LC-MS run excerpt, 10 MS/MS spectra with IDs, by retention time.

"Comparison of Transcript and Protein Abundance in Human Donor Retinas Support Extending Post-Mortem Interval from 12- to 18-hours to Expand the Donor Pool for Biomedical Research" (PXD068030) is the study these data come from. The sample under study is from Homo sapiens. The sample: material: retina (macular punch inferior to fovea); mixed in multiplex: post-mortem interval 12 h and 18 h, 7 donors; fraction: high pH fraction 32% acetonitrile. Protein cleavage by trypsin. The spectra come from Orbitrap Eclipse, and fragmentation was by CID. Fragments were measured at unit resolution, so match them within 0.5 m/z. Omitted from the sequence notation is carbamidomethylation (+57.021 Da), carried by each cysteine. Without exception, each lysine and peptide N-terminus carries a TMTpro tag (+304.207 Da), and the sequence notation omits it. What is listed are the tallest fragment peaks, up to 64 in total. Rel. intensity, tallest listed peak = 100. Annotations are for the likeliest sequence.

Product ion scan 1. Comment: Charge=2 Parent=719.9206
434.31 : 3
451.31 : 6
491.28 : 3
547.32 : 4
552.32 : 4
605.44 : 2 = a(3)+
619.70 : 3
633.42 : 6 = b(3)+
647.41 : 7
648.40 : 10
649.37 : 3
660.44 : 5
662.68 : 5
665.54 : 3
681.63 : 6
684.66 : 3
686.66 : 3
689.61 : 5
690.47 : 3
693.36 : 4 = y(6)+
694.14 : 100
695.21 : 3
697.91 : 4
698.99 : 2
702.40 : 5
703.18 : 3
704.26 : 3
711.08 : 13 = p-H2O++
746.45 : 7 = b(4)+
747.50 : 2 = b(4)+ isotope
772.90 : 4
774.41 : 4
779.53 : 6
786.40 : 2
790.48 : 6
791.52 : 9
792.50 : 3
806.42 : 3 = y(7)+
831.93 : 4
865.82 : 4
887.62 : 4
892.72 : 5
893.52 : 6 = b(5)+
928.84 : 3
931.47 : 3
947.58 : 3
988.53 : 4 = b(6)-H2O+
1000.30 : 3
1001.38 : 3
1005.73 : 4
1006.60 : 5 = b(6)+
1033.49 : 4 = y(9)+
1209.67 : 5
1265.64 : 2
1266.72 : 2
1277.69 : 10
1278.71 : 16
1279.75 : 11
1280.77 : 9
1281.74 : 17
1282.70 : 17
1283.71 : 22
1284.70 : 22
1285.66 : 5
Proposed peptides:
* TNLIFLSGNR, 0.90
Mods: only the fixed ones | Precursor error: +0.1 ppm | Organism: Homo sapiens

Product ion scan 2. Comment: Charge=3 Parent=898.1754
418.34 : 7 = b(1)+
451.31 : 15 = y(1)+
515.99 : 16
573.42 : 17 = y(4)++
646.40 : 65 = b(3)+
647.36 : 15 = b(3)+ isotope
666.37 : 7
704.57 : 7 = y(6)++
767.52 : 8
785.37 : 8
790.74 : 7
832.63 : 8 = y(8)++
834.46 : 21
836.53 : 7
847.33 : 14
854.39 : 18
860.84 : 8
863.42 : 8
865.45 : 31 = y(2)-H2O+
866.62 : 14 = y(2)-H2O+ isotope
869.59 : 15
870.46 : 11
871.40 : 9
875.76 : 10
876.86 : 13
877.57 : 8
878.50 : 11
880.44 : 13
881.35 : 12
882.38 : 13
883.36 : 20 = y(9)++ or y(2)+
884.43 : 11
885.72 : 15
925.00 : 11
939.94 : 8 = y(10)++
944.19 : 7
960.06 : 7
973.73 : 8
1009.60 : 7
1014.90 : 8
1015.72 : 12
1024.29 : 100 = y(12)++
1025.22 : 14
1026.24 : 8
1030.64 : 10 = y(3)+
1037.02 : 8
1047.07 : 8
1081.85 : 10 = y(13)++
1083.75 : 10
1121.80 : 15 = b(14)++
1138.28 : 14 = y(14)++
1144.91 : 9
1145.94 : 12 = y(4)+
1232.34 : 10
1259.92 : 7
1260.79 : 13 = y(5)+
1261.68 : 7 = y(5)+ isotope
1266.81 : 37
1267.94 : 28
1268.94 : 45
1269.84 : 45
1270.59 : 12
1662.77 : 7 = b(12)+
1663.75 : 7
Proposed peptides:
* LLDPANTQQFDDFKK, 0.99
Mods: only the fixed ones | Precursor error: -0.4 ppm | Organism: Homo sapiens

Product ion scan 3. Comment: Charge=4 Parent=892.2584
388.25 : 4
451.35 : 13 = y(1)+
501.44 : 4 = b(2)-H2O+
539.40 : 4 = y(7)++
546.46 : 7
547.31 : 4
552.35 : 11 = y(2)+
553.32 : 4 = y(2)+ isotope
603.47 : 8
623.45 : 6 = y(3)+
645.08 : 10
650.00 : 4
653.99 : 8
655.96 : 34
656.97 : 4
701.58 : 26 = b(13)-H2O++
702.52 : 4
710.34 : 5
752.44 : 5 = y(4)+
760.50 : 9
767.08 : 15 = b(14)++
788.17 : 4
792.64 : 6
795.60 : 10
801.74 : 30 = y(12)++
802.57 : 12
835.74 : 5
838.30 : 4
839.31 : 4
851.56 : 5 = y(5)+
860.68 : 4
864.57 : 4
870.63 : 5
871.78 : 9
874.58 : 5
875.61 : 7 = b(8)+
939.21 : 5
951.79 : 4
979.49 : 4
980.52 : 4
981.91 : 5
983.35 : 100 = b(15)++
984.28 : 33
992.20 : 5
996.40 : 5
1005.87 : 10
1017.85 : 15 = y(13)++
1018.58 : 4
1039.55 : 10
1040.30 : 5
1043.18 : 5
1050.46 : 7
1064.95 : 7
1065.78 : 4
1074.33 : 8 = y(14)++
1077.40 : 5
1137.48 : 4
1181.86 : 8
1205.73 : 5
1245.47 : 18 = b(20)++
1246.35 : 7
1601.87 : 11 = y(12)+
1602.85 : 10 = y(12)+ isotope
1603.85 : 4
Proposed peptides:
* LTGAGGGGCGITLLKPGLEQPEVEATK, 0.99
Mods: only the fixed ones | Precursor error: +1.1 ppm | Organism: Homo sapiens

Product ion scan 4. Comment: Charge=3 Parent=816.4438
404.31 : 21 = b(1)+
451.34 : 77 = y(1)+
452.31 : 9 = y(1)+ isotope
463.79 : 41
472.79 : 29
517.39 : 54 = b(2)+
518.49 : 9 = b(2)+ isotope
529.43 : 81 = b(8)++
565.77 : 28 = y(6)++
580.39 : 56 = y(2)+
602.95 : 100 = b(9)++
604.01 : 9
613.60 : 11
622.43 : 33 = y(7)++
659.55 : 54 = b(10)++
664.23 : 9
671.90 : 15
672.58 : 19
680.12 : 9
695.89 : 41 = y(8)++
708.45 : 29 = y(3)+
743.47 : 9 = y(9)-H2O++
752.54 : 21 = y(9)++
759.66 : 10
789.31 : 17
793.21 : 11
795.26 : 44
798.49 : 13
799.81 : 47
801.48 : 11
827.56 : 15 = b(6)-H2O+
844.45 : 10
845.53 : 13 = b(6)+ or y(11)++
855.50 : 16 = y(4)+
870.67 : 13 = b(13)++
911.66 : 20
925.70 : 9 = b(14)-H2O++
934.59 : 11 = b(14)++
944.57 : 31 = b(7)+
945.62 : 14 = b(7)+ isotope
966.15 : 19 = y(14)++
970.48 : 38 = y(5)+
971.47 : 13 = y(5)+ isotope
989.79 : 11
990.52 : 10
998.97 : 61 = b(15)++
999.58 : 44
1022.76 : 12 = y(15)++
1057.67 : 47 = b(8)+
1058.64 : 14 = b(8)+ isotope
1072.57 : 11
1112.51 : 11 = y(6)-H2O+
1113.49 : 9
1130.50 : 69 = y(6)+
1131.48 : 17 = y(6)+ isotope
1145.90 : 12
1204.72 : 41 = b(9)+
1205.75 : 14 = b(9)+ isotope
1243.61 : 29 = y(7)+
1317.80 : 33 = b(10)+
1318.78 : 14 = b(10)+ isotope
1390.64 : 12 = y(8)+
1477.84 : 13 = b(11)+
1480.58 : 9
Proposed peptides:
* VLPGSSVLFLCDM[Oxidation]QEK, 0.99
Mods: oxidation on M13 | Precursor error: -0.1 ppm | Organism: Homo sapiens

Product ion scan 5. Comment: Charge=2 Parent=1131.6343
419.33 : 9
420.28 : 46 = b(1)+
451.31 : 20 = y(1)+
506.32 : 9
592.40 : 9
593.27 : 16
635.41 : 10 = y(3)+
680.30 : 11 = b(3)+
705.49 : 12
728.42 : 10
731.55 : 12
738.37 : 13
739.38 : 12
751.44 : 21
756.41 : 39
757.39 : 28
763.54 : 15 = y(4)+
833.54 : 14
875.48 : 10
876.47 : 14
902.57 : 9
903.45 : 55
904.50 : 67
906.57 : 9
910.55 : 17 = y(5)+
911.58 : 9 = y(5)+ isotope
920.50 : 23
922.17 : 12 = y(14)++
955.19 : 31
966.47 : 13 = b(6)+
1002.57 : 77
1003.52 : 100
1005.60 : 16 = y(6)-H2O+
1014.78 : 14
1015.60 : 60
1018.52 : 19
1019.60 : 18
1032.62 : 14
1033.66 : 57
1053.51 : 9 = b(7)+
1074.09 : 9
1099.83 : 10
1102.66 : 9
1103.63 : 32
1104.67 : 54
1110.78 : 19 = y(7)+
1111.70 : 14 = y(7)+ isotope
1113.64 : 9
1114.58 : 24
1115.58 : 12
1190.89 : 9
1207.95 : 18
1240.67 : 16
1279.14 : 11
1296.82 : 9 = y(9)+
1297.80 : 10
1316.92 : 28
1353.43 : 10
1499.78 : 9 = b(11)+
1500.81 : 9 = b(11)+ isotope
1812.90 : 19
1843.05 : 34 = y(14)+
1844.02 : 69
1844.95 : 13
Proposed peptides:
* DPYTGQSVSLFQALK, 0.90
Mods: only the fixed ones | Precursor error: -0.5 ppm | Organism: Homo sapiens

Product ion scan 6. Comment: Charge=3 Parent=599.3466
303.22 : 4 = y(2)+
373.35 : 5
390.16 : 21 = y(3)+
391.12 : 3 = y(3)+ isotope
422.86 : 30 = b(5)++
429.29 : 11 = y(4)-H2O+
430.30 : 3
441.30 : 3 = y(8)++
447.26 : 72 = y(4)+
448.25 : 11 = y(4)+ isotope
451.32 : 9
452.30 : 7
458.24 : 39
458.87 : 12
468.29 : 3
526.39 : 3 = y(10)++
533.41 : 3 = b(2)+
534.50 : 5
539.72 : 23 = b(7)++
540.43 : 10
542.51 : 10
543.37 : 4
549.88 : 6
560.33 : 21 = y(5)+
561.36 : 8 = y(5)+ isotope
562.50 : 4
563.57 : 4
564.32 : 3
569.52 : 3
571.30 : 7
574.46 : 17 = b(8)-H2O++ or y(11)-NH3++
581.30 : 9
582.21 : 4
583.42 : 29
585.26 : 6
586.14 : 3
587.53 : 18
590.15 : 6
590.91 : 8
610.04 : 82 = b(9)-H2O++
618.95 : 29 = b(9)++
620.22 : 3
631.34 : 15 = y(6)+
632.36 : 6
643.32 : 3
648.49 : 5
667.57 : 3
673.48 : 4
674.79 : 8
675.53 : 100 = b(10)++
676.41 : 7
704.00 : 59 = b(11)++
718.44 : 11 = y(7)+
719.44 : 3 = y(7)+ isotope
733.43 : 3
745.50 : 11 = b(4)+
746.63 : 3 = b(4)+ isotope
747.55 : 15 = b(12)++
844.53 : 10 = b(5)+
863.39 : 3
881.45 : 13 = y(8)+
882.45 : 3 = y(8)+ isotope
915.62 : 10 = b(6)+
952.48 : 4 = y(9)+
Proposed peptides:
* DIVLVAYSALGSQR, 0.99
Mods: only the fixed ones | Precursor error: +0.9 ppm

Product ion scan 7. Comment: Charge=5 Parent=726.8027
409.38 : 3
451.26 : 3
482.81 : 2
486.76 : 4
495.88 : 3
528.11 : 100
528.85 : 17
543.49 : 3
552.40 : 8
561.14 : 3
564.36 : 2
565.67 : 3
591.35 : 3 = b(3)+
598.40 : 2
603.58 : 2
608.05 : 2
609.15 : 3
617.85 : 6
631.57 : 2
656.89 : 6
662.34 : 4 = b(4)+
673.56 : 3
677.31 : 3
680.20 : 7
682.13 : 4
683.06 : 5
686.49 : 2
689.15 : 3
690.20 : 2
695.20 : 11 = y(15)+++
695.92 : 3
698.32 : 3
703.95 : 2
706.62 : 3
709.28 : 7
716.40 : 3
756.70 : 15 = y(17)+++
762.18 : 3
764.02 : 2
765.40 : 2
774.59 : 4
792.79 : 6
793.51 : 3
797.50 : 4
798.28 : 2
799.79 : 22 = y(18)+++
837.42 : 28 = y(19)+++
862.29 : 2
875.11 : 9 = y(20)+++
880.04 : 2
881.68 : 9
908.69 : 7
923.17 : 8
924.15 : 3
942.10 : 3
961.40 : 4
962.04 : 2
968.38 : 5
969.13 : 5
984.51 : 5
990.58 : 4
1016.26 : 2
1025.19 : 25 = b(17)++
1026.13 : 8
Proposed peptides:
* DGNASGTTLLEALDCILPPTRPTDKPLR, 0.99
Mods: only the fixed ones | Precursor error: +0.8 ppm

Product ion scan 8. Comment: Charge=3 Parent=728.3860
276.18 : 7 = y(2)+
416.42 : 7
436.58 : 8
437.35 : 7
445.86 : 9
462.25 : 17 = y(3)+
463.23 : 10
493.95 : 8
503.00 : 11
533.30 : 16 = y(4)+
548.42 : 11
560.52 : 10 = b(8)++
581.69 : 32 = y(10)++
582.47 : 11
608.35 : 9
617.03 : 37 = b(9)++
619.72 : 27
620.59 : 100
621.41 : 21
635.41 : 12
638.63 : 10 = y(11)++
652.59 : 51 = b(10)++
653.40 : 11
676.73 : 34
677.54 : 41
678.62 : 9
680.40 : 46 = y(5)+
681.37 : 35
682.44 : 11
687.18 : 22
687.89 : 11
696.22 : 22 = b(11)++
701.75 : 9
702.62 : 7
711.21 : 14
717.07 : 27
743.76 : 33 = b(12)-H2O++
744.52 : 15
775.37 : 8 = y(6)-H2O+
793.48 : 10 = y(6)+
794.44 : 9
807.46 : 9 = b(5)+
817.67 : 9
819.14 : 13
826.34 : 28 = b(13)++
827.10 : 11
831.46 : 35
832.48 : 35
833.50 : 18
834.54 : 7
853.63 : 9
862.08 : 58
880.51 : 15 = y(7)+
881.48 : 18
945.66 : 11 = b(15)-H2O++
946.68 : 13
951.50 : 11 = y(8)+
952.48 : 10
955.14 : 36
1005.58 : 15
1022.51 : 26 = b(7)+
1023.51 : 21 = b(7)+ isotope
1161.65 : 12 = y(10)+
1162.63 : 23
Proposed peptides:
* GQETSTNPIASIFAWTR, 0.99
Mods: only the fixed ones | Precursor error: +0.8 ppm | Organism: Homo sapiens

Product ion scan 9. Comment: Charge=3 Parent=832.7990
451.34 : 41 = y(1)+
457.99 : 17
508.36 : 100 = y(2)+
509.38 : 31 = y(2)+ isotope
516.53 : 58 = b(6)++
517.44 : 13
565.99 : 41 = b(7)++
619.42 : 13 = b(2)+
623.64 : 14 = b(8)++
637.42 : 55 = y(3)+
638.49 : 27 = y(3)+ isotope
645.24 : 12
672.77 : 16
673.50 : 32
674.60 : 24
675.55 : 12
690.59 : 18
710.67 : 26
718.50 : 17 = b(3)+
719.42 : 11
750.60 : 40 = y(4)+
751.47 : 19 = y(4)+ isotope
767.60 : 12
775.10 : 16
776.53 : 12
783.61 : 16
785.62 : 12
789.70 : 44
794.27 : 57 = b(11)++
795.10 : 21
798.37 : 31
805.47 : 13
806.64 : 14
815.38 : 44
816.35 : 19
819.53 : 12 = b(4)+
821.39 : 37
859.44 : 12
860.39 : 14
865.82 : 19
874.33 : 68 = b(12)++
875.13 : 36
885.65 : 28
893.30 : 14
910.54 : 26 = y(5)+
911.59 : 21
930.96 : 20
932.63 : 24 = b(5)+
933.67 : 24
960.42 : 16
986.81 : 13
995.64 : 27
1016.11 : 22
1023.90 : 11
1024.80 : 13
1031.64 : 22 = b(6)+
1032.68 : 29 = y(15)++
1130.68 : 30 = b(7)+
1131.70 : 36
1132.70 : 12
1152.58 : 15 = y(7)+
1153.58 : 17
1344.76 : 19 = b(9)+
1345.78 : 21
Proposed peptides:
* QWVTLVVDVNQCLEGK, 0.99
Mods: only the fixed ones | Precursor error: +1.9 ppm | Organism: Homo sapiens

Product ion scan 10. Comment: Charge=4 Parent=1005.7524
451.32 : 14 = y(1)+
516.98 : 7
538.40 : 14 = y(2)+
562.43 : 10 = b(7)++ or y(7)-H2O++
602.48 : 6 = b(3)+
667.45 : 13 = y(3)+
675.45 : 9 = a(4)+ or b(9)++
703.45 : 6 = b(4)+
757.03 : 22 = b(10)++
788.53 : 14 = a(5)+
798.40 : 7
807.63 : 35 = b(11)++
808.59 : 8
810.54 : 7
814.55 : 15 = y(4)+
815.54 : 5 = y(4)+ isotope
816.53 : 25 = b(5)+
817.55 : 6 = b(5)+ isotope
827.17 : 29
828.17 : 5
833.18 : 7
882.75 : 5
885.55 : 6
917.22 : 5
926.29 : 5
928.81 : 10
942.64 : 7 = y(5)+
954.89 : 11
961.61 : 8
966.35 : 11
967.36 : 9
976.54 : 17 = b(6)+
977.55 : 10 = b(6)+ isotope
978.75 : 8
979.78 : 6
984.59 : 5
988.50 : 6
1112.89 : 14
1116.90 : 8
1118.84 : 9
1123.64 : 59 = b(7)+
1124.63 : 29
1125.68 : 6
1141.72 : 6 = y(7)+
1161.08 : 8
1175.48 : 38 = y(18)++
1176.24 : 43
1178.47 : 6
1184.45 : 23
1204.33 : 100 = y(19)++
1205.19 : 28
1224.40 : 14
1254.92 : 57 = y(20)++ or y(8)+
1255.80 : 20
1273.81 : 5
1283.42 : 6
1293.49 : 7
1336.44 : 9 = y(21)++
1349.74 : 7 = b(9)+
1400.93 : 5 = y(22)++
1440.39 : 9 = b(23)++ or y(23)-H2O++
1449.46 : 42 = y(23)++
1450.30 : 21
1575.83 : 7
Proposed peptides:
* SPLTICFPEYTGPNTYEDAAAYIQAQFESK, 0.99
Mods: only the fixed ones | Precursor error: +0.2 ppm | Organism: Homo sapiens